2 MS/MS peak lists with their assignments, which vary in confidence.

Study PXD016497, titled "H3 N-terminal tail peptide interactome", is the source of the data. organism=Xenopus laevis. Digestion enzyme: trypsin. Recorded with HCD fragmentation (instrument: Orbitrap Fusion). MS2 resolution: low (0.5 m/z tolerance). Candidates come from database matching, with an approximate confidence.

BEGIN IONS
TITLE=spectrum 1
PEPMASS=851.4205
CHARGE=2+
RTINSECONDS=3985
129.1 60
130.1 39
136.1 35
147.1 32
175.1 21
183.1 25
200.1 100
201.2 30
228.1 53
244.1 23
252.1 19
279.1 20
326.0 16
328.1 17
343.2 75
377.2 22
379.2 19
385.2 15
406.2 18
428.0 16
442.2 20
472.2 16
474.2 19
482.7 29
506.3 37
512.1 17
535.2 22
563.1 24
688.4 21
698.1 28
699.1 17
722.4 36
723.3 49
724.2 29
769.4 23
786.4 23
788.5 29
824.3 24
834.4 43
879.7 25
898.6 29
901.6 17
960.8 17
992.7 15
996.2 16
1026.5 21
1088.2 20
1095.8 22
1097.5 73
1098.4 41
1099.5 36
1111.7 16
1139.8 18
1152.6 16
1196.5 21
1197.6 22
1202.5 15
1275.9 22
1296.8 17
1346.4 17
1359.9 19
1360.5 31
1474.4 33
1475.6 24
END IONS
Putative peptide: NIDYVAQSIYEASTK (50%) / NLDYVAQSIYEASTK (50%)
Mass alone cannot separate the I and L versions.
Measured neutral mass: 1700.826 Da
Fragment annotation (top candidate):
147.1  y1
406.2  y4
535.2  y5
698.1  y6
898.6  y8
1026.5  y9
1097.5  y10
1196.5  y11
1359.9  y12
1474.4  y13
228.1  b2
343.2  b3
506.3  b4
1296.8  b11
129.1  y1-H2O
326.0  b3-NH3
786.4  b7-H2O
200.1  a2
136.1  imm(Y)
699.1  y6 iso1
1098.4  y10 iso1
1475.6  y13 iso1

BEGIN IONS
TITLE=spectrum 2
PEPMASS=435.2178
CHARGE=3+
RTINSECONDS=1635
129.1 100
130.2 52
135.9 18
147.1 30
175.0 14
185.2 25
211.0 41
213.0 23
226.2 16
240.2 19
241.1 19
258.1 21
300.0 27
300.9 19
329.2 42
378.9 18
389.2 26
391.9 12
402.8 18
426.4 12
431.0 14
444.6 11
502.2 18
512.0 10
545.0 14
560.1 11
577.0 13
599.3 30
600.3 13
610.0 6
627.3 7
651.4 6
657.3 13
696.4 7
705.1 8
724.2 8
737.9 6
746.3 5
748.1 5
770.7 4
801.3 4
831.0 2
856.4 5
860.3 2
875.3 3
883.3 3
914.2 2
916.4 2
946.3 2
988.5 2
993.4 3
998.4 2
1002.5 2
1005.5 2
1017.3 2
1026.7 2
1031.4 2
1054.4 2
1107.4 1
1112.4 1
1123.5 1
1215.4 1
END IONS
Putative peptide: EQEGRGESARGK (35%)
Measured neutral mass: 1302.632 Da
Fragment annotation:
147.1  y1
860.3  y8
258.1  b2
657.3  b6
329.2  b6²⁺
129.1  y1-H2O
240.2  b2-H2O
856.4  b8-NH3
431.0  y8²⁺ or y4